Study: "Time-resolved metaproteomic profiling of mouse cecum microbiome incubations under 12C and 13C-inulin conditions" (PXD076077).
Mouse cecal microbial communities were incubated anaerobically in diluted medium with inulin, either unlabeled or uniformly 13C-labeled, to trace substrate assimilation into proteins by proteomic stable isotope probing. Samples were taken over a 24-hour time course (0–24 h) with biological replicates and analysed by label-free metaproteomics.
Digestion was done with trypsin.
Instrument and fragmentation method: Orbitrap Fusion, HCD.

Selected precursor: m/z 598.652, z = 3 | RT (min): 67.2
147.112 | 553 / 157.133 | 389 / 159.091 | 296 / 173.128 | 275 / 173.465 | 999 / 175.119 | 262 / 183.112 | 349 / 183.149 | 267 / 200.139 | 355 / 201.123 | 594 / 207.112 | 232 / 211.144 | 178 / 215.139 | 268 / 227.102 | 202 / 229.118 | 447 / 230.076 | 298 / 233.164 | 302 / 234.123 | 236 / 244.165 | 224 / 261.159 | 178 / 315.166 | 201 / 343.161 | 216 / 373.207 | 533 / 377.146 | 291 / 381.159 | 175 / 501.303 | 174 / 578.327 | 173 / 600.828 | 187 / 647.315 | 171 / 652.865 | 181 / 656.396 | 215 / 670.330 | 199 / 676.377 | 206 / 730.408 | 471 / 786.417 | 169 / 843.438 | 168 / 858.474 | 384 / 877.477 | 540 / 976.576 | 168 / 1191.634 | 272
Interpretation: IDNFLSNLFTQKPEK
ID confidence: 99%
Mods: none | Calculated monoisotopic mass: 1792.9359 Da | Intensity explained: 37% | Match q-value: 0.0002 | Precursor neutral mass: 1792.934 Da | Order taken from the database: I1-D2, S6-L8, T10-Q11, P13-E14
What each peak is:
  147.112 y1
  373.207 y3
  501.303 y4
  730.408 y6
  877.477 y7
  1191.634 y10
  652.865 y11++
  229.118 b2
  343.161 b3
  201.123 a2
  315.166 a3
  377.146 internal DNF